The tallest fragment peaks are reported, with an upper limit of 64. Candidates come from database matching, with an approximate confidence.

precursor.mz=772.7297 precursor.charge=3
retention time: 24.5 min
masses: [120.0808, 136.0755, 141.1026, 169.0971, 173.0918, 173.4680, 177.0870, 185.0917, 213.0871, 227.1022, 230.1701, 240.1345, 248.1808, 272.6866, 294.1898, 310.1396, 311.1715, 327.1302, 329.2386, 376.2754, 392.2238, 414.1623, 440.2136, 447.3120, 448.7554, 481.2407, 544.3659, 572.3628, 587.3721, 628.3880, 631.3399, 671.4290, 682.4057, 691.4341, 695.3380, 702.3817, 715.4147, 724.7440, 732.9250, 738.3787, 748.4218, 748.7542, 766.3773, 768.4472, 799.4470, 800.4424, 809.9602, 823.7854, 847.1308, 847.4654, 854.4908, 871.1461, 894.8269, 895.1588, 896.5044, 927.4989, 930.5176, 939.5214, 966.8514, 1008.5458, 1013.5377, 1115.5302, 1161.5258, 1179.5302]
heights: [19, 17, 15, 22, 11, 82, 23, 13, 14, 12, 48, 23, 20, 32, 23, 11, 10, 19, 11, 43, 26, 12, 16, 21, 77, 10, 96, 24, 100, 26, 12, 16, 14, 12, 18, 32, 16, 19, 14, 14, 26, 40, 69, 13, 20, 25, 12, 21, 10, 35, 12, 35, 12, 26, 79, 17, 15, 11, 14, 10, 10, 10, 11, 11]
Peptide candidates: {"(tmt)-M(ox)FGNAPGGDSIQPPDPNK(tmt)": "90%"}
Mods: a TMT 6/10/11-plex tag on the N-terminus, oxidation on M1 and a TMT 6/10/11-plex tag on K18; Protein: Alpha-mannosidase (CTHT_0067100, G0SGP6); Protein positions: 177-194; Organism: Chaetomium thermophilum; Neutral mass: 2315.167 Da
Annotation:
| m/z | ion |
|---|---|
| 376.28 | y1 |
| 587.37 | y3 |
| 294.19 | y3^2+ |
| 799.45 | y5 |
| 896.50 | y6 |
| 448.76 | y6^2+ |
| 695.34 | b4 |
| 766.38 | b5 |
| 1179.53 | b10 |
| 631.34 | b4-CH4SO |
| 702.38 | b5-CH4SO |
| 1115.53 | b10-CH4SO |
| 1161.53 | b10-H2O |
| 738.38 | a5 |
| 310.14 | int PPD |
| 327.13 | int DPN |
| 414.16 | int PGGDS |
| 120.08 | imm. F |
| 230.17 | intact tag |

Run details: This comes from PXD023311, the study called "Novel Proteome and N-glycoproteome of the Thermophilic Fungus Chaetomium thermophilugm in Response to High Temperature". The origin of the sample is Thermochaetoides thermophila. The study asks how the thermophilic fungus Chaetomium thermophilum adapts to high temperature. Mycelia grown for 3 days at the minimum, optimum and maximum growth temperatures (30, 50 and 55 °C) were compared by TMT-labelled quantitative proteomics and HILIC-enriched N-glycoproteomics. Recorded for this sample: strain: CGMCC 3.17990; material: mycelium; medium: CCM medium; time: 3 days growth; temperature: 30, 50 and 55 °C mixed in one TMT set; fraction: 2. Proteolysis was carried out with trypsin. Precursors were fragmented using HCD; instrument: Q Exactive Plus.